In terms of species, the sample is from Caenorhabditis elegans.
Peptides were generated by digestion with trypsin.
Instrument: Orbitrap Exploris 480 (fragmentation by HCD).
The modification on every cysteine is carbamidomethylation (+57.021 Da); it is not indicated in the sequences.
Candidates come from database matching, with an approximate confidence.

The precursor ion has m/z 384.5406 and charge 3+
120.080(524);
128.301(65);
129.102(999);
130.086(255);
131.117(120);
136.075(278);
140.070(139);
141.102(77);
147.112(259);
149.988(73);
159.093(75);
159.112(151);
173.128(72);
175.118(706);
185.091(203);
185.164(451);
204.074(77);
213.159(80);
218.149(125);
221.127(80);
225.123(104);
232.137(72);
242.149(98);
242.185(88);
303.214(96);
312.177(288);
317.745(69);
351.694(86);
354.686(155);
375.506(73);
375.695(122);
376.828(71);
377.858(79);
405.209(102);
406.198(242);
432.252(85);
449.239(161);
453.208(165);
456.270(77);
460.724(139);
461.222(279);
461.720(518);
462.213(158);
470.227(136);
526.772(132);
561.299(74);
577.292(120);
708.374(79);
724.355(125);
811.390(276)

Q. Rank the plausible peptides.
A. VLQSFQHHR
ID confidence: confident

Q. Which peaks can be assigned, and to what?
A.
y1: 175.118
y2: 312.177
y3: 449.239
y3 2+: 225.123
y4: 577.292
y5: 724.355
y6: 811.390
y6 2+: 406.198
y7 2+: 470.227
y8 2+: 526.772
b2: 213.159
y7-H2O 2+: 461.222
y7-NH3 2+: 461.720
a2: 185.164
int LQ: 242.149
imm. F: 120.080

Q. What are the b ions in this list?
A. b2.

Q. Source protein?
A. Protein FAM91A1 (CELE_F33H2.2, O62219), residues 573 to 581.

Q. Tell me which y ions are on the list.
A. y1, y2, y3, y4, y5, y6, y7 and y8.

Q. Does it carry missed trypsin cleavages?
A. There are none.